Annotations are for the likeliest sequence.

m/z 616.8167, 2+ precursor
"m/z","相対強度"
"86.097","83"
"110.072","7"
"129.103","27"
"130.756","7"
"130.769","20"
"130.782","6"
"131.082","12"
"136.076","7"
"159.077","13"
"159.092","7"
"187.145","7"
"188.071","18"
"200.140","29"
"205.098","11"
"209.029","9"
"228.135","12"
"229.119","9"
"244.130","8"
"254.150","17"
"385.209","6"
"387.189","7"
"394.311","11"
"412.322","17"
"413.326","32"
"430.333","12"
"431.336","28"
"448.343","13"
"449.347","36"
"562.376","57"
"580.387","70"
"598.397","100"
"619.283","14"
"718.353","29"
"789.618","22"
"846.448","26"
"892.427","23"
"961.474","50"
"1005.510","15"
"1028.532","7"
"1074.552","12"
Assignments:
  86.097 imm L/I
  961.474 y7
  718.353 y5
  846.448 y6
  254.150 b3-H2O
  619.283 y4
  159.077 b2
  131.082 a2
  1074.552 y8
  205.098 y1
  159.092 imm W
  1028.532 b9
  387.189 b4
Best hit: GTLDKVREEW (very high)
Mods: none
Chemical formula: C54H85N15O18
Calculated mass: 1231.6197 Da
Precursor mass error: -0.7 ppm
Backbone bonds with an ion: 6 of 9
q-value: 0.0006
Species: Homo sapiens
Residues whose order the peaks leave open: G1-T2, R7-E9

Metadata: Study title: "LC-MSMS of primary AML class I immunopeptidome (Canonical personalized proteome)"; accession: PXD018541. The sample is from Homo sapiens. The study sought tumor-specific antigens for an anti-leukemia vaccine by deep profiling of MHC class I-presented peptides from primary acute myeloid leukemia samples of 19 patients. Immunopeptidomes were searched against personalized canonical proteomes derived from each patient's RNA sequencing. One patient sample was expanded as a xenograft tumor in immunodeficient mice. Recorded for this sample: material: leukemic blasts; clinical group: acute myeloid leukemia; extract: MHC class I peptides. Protease: none. The spectra were recorded on Q Exactive HF.